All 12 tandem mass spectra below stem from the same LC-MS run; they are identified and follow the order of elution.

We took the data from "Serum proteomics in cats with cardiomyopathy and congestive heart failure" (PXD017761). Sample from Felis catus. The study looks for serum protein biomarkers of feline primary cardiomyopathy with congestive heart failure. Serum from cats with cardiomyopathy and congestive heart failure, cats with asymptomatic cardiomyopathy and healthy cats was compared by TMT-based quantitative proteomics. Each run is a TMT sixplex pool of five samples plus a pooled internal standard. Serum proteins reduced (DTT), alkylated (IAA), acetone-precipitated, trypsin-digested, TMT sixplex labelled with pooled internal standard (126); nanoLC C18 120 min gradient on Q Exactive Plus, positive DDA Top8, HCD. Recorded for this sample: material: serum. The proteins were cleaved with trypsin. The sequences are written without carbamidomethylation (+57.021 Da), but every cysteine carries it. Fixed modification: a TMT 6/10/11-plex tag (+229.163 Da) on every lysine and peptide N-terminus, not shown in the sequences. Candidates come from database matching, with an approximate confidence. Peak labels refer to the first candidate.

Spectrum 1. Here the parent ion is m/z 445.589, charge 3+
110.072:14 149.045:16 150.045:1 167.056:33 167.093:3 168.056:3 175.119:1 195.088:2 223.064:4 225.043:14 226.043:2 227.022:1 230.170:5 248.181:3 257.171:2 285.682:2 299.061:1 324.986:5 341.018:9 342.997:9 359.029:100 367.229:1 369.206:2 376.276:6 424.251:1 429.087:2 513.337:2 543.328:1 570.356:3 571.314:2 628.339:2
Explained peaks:
y1+ 376.276
y2+ 513.337
y2++ 257.171
y3+ 570.356
y3++ 285.682
b1+ 367.229
b2+ 424.251
b3+ 571.314
b4+ 628.339
a3+ 543.328
imm(H) 110.072
tag ion 230.170
What it could be: {"HGFGHGHK": "probable, 90%"}
Monoisotopic mass: 1333.7409 Da
Organism: Felis catus

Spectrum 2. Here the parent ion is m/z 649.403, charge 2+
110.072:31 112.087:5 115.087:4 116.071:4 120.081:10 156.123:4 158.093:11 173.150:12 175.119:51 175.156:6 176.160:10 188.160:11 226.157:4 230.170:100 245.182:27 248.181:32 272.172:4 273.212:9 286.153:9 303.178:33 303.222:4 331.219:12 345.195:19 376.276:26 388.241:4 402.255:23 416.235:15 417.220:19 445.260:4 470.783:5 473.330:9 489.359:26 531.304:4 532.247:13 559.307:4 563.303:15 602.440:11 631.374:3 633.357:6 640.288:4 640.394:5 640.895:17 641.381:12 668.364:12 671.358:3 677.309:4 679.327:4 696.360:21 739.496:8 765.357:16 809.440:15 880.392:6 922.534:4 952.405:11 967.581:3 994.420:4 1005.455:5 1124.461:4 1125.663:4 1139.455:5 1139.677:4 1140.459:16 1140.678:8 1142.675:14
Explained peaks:
y1+ 376.276
y2+ 489.359
y3+ 602.440
y4+ 739.496
y6+ 967.581
b1+ 331.219
b2+ 445.260
b3+ 559.307
b4+ 696.360
b5+ 809.440
b6+ 922.534
b4-NH3+ 679.327
a1+ 303.222
a3+ 531.304
a4+ 668.364
precursor-H2O++ 640.394
precursor-NH3++ 640.895
imm(H) 110.072
tag ion 230.170
What it could be: {"TNNHILK": "confident, 99%"}
Monoisotopic mass: 1296.7920 Da
Organism: Felis catus

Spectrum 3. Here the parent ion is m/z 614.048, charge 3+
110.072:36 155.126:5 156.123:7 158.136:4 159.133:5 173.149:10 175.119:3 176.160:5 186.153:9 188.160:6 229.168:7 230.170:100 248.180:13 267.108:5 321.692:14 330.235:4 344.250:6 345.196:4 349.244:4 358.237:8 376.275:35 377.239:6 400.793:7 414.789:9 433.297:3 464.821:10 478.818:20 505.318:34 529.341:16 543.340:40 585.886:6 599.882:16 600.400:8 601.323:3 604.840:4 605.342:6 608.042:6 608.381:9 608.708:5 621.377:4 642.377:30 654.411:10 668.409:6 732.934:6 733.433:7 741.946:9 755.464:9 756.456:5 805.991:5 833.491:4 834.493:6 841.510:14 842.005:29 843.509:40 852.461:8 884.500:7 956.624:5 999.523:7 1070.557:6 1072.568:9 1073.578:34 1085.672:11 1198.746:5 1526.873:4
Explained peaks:
y1+ 376.275
y2+ 505.318
y3+ 642.377
y3++ 321.692
y4+ 755.464
y5+ 884.500
b3++ 414.789
b4+ 956.624
b4++ 478.818
b5+ 1085.672
b5++ 543.340
b6+ 1198.746
b6++ 599.882
b7++ 668.409
b8++ 732.934
b2-H2O++ 349.244
a1+ 330.235
precursor-H2O+++ 608.042
internal HE 267.108
imm(H) 110.072
tag ion 230.170
precursor-H2O+++ isotope 608.381
b8++ isotope 733.433
What it could be: {"QKLQELHEK": "confident, 99%"}
Monoisotopic mass: 1839.1187 Da
Organism: Felis catus

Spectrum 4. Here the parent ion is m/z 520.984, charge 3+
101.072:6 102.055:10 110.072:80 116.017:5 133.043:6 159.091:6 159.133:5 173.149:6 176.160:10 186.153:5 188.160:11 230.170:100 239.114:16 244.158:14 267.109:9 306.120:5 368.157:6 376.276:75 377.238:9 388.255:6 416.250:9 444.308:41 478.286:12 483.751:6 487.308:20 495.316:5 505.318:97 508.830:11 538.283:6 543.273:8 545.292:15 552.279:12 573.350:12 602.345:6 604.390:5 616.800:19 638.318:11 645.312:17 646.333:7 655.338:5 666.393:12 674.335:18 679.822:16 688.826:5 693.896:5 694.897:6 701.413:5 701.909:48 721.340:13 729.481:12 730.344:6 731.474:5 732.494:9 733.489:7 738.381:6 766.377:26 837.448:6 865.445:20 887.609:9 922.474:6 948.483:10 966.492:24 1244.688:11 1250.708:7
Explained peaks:
y1+ 376.276
y4+ 887.609
y4++ 444.308
y5++ 508.830
y6++ 573.350
b1+ 416.250
b2+ 545.292
b3+ 674.335
a1+ 388.255
imm(E) 102.055
imm(W) 159.091
tag ion 230.170
What it could be: {"WEEPGKK": "probable, 90%"}
Monoisotopic mass: 1559.9280 Da
Organism: Felis catus
Likely interfering peptide: FTCQVTHEGSTVEK/4 at m/z 521.03, with b2+ 478.286, y2+ 505.318, y3+ 604.390, b3+ 638.318, b4+ 766.377, b5+ 865.445, b6+ 966.492

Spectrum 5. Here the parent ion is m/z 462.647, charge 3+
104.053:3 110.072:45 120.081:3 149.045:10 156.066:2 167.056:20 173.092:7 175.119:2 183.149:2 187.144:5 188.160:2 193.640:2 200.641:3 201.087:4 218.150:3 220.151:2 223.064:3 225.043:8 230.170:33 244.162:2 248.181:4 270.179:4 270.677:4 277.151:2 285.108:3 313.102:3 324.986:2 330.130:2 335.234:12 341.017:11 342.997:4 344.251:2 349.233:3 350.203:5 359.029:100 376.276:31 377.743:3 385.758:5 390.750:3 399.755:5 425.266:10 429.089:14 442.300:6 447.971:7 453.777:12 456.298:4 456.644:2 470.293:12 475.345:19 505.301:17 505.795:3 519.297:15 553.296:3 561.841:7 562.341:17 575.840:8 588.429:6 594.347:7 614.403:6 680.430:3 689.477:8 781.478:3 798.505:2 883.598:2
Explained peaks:
y1+ 376.276
y2+ 475.345
y3+ 588.429
y4+ 689.477
b1++ 193.640
b2++ 244.162
b4++ 349.233
b5+ 798.505
b5++ 399.755
b6++ 456.298
b2-NH3+ 470.293
b4-NH3+ 680.430
b5-NH3+ 781.478
b5-H2O++ 390.750
precursor-H2O+++ 456.644
tag ion 230.170
What it could be: {"RTPITIVK": "confident, 99%"}
Monoisotopic mass: 1384.9172 Da
Organism: Felis catus

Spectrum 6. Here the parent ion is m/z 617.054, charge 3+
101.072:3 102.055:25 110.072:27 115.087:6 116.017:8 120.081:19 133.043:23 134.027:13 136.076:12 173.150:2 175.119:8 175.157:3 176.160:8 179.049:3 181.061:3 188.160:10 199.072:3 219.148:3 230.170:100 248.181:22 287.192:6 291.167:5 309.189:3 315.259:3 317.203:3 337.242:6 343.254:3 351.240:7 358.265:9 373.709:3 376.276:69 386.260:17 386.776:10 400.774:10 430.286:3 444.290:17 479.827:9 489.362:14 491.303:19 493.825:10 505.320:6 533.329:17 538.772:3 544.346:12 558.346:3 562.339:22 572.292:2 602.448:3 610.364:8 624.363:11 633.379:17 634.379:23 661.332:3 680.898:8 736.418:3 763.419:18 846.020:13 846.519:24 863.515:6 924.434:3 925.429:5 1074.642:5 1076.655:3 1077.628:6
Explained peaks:
y1+ 376.276
y2+ 489.362
y3+ 602.448
y5+ 863.515
b2++ 351.240
b3++ 400.774
b4++ 444.290
b5++ 493.825
b6++ 544.346
b7++ 624.363
b8++ 680.898
y1-H2O+ 358.265
imm(C(cam)) 133.043
tag ion 230.170
What it could be: {"NKVSVTCLIK": "confident, 99%"}
Monoisotopic mass: 1848.1475 Da
Likely interfering peptide: GVFTECCEAADK/3 at m/z 615.63, with b2+ 386.260, y2+ 491.303, b3+ 533.329, y3+ 562.339, y4+ 633.379, b4+ 634.379, b5+ 763.419

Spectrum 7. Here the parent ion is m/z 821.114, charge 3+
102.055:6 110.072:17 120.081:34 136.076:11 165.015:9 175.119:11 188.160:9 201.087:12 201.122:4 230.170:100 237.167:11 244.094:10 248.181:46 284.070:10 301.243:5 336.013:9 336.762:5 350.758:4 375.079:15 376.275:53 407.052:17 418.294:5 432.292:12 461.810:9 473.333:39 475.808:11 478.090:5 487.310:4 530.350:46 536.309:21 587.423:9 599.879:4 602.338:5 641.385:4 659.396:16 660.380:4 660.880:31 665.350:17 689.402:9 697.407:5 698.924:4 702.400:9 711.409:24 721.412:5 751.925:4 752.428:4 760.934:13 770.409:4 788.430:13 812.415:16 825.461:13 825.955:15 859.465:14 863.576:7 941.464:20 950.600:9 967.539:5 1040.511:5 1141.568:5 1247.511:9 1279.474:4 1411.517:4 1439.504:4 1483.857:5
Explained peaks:
y1+ 376.275
y2+ 536.309
y3+ 665.350
y4+ 812.415
y5+ 941.464
y6+ 1040.511
y7+ 1141.568
b1+ 587.423
b2++ 350.758
b3+ 863.576
b3++ 432.292
b4+ 950.600
b4++ 475.808
b8++ 660.880
b9++ 711.409
b10++ 760.934
b11++ 825.461
b9-H2O++ 702.400
b10-H2O++ 751.925
b10-NH3++ 752.428
imm(E) 102.055
imm(F) 120.081
imm(Y) 136.076
tag ion 230.170
b11++ isotope 825.955
What it could be: {"KLYSPTGDTVEFECK": "confident, 99%"}
Monoisotopic mass: 2460.3179 Da
Organism: Felis catus

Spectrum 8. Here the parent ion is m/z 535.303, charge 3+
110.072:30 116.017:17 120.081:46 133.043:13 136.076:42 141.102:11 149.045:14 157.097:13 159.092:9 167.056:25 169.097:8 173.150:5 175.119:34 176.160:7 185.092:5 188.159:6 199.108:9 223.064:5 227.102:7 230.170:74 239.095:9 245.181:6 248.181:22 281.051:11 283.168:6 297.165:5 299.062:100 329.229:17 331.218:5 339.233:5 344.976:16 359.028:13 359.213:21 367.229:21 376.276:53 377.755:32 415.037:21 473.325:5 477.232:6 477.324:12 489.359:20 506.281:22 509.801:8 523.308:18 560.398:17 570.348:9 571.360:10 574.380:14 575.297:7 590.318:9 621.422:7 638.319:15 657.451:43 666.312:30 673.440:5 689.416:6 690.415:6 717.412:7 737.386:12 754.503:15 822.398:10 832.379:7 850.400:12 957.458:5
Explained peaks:
y1+ 376.276
y2+ 489.359
y2++ 245.181
y3+ 560.398
y4+ 657.451
y4++ 329.229
y5+ 754.503
y5++ 377.755
b1+ 359.213
b2+ 506.281
b3+ 666.312
b5+ 850.400
b5-H2O+ 832.379
a1+ 331.218
a3+ 638.319
a5+ 822.398
imm(F) 120.081
imm(C(cam)) 133.043
tag ion 230.170
What it could be: {"EFCPSPPALK": "confident, 99%"}
Monoisotopic mass: 1602.8845 Da
Organism: Felis catus

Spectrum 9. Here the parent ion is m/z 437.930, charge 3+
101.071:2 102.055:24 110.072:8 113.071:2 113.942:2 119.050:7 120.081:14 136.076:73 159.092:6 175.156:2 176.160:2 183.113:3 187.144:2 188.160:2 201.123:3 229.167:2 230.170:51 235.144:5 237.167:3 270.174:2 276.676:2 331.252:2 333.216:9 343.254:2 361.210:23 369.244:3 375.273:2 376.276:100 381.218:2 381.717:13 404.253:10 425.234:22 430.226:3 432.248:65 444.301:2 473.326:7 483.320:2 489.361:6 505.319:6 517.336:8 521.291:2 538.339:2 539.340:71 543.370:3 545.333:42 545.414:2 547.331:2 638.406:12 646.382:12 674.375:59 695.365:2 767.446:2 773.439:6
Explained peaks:
y1+ 376.276
y2+ 539.340
y2++ 270.174
y3+ 638.406
y4+ 767.446
b1+ 361.210
b2+ 432.248
b3+ 545.333
b4+ 674.375
b5+ 773.439
a1+ 333.216
a2+ 404.253
a3+ 517.336
a4+ 646.382
imm(E) 102.055
imm(Y) 136.076
tag ion 230.170
What it could be: {"MALEVYK": "confident, 99%"}
Monoisotopic mass: 1310.7674 Da
Organism: Felis catus

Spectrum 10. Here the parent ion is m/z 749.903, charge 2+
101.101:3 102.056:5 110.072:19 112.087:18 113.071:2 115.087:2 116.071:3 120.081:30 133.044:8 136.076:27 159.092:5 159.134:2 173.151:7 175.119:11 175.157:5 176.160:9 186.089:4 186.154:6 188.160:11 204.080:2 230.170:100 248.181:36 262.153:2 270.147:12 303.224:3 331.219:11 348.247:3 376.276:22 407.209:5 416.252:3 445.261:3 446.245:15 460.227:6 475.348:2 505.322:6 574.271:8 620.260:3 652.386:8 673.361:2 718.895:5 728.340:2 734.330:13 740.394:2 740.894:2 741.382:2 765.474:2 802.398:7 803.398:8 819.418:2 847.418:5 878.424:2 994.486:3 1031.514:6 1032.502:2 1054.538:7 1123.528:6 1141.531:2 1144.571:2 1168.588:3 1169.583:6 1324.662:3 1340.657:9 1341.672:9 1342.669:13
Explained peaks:
y1+ 376.276
y2+ 505.322
y3+ 652.386
y4+ 765.474
y6+ 1054.538
y7+ 1168.588
b1+ 331.219
b2+ 445.261
b4+ 734.330
b5+ 847.418
b6+ 994.486
b7+ 1123.528
a1+ 303.224
a5+ 819.418
precursor-H2O++ 740.894
precursor-NH3++ 741.382
imm(E) 102.056
imm(F) 120.081
imm(C(cam)) 133.044
tag ion 230.170
What it could be: {"TNCELFEK": "confident, 99%"}
Monoisotopic mass: 1497.7903 Da
Organism: Felis catus

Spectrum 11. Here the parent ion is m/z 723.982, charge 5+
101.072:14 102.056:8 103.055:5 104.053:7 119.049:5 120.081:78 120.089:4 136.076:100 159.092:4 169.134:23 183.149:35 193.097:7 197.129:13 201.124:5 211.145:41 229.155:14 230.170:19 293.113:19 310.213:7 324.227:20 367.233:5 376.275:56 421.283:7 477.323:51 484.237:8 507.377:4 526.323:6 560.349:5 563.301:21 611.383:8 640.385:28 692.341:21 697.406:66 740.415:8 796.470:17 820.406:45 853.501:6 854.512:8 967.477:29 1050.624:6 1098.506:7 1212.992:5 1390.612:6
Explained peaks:
y1+ 376.275
y2+ 477.323
y3+ 640.385
y4+ 697.406
y5+ 796.470
y8++ 560.349
b3+ 563.301
b4+ 692.341
b5+ 820.406
b6+ 967.477
b7+ 1098.506
b9+ 1390.612
internal PL-CO 183.149
internal SI 201.124
internal PL 211.145
internal YE 293.113
internal LPL 324.227
internal PLPL 421.283
imm(Q) 101.072
imm(E) 102.056
imm(M) 104.053
imm(F) 120.081
imm(Y) 136.076
tag ion 230.170
What it could be: {"DFAEQFMYEYSINYGQAPLPLLVGYTK": "probable, 90%"}
Monoisotopic mass: 3614.8413 Da
Organism: Felis catus

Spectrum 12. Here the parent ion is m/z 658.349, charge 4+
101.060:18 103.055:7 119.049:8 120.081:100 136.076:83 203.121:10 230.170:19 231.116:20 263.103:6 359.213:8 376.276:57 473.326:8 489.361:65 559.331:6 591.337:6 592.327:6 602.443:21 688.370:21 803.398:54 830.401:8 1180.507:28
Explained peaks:
y1+ 376.276
y2+ 489.361
y3+ 602.443
b1+ 359.213
b3+ 559.331
b4+ 688.370
b5+ 803.398
internal VM-CO 203.121
internal VM 231.116
internal DF 263.103
imm(F) 120.081
imm(Y) 136.076
tag ion 230.170
What it could be: {"ELSEDFDDYVMVVEQIIK": "probable, 90%"}
Monoisotopic mass: 2629.3603 Da
Organism: Felis catus